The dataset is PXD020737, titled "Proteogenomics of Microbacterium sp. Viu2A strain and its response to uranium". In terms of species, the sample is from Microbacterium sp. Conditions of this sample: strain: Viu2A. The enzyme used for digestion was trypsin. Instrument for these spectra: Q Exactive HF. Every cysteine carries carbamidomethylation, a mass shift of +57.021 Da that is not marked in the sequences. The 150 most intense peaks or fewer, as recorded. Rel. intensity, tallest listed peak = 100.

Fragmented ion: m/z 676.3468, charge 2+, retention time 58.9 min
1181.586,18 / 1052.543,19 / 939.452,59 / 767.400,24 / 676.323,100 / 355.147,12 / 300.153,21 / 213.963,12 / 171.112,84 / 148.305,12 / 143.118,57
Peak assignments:
ion	m/z
y7+	767.40
y9+ +GD	939.45
y10+ +I	1052.54
y11+ +E	1181.59
b2+ +AV	171.11
b3+ +E	300.15
a2+	143.12
Rank 1: AVEIGDTGYIASR
Confidence in the match: 90%
Mods: none
Molecular formula: C58H94N16O21
Monoisotopic mass: 1350.6779 Da
Precursor error: +0.8 ppm
Precursor neutral mass: 1350.679 Da